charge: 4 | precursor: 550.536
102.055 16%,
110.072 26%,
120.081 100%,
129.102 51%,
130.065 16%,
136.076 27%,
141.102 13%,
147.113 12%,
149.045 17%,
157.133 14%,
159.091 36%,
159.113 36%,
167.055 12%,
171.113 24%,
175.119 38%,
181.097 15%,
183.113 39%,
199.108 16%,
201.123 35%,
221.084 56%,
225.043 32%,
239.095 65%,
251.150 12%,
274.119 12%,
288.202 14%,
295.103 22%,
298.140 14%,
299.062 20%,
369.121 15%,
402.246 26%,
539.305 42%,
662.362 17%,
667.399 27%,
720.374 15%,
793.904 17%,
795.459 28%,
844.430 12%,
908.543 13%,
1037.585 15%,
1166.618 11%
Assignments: 175.119 (y_1 +R) | 288.202 (y_2 +L) | 402.246 (y_3 +N) | 539.305 (y_4 +H) | 667.399 (y_5 +K) | 795.459 (y_6 +Q) | 908.543 (y_7 +I) | 1037.585 (y_8 +E) | 1166.618 (y_9 +E) | 720.374 (y_11^2 +SW) | 793.904 (y_12^2 +F) | 844.430 (y_13^2 +T) | 298.140 (b_3-18) | 102.055 (a_1) | 201.123 (a_2) | 171.113 (int. PT-28) | 181.097 (int. PT-18) | 199.108 (int. PT) | 274.119 (int. SW) | 110.072 (imm(H)) | 120.081 (imm(F)) | 159.091 (imm(W))
Top candidate: EVSVPTFSWEEIQKHNLR [0.99]
Modifications: none; Chemical formula: C99H151N27O30; Backbone bonds with an ion: 12 of 17; Organism: Homo sapiens; Precursor neutral mass: 2198.115 Da; Order not fixed by the main ion series: E1-P5, S8-W9

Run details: The sample under study is from Homo sapiens. Sample conditions: material: primary fibroblasts; treatment: untreated control; extract: cytoplasmic fraction; method: LC-MS/MS data-dependent, Q Exactive, label-free. Protease used: trypsin. Method used for fragmentation: HCD.